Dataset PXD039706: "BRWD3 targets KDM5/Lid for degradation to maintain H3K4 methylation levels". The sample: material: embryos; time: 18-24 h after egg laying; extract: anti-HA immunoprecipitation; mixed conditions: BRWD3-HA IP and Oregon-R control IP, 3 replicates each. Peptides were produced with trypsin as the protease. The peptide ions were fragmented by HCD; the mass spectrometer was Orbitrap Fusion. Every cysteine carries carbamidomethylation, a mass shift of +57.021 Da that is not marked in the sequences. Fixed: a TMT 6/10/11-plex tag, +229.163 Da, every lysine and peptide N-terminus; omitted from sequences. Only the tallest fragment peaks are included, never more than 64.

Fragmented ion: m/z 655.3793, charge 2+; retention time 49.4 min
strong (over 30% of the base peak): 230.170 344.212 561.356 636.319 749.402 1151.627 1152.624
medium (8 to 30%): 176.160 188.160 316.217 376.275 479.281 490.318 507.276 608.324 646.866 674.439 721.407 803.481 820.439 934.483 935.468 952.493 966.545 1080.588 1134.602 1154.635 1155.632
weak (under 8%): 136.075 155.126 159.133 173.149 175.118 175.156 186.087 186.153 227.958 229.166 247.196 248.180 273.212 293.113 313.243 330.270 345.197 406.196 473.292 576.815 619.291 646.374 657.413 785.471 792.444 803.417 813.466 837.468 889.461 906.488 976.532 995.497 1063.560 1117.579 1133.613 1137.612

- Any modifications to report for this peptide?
  No, none to report.

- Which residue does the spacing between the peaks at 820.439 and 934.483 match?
  The residue mass of asparagine (N) is 114.043, which matches the gap of 114.044.

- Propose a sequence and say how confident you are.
  NYELANK
Confidence in the match: very high

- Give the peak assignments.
  136.075 (immonium Y); 186.087 (internal-AN); 230.170 (whole tag); 293.113 (internal-YE); 316.217 (a1); 344.212 (b1); 376.275 (y1); 406.196 (internal-YEL); 473.292 (y2-NH3); 479.281 (a2); 490.318 (y2); 507.276 (b2); 561.356 (y3); 608.324 (a3); 619.291 (b3-NH3); 636.319 (b3); 646.374 (parent-H2O++); 646.866 (parent-NH3++); 657.413 (y4-NH3); 674.439 (y4); 721.407 (a4); 749.402 (b4); 785.471 (y5-H2O); 792.444 (a5); 803.417 (b5-NH3); 803.481 (y5); 820.439 (b5); 906.488 (a6); 934.483 (b6); 966.545 (y6)

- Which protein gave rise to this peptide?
  Proteasome subunit beta (Prosbeta2, O17312), residues 227 to 233.

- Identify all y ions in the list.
  y1, y2, y3, y4, y5 and y6.